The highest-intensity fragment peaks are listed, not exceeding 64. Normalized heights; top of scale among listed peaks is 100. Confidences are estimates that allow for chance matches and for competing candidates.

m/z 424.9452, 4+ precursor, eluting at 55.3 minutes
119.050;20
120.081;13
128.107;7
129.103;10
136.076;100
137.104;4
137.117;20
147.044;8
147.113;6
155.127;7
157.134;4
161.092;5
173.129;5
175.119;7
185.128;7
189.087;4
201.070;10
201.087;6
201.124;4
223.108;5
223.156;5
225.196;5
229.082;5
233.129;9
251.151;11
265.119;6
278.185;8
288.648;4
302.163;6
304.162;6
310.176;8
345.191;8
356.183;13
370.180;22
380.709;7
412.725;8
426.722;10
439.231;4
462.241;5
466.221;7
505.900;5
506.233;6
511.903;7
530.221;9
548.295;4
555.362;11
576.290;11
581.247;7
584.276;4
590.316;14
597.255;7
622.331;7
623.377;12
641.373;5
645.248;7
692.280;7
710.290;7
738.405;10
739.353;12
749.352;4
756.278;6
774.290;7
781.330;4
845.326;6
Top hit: YSTHLHLAEDC(nem)M(ox)K(+8) (confident, 99%)
Monoisotopic mass: 1695.7476 Da | Precursor mass error: +2.4 ppm | Backbone bonds with an ion: 8 of 12 | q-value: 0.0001 | Taxon: Drosophila melanogaster
Assigned peaks:
| m/z | ion |
|---|---|
| 155.13 | y1 |
| 302.16 | y2 |
| 530.22 | y3 |
| 645.25 | y4 |
| 774.29 | y5 |
| 845.33 | y6 |
| 511.90 | y12^3 |
| 739.35 | b6 |
| 370.18 | b6^2 |
| 426.72 | b7^2 |
| 462.24 | b8^2 |
| 584.28 | b10^2 |
| 137.12 | y1-18 |
| 466.22 | y3-64 |
| 581.25 | y4-64 |
| 710.29 | y5-64 |
| 756.28 | y5-18 |
| 781.33 | y6-64 |
| 223.11 | a2 |
| 439.23 | int STHL |
| 136.08 | imm Y |

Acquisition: The biological source of the sample is Drosophila melanogaster. The sample: strain: S2R+; material: cells; silac mix: Hakai knockdown (heavy) vs lacZ control knockdown (light), forward. Proteins were cut into peptides with trypsin. These are HCD spectra acquired on Q Exactive Plus.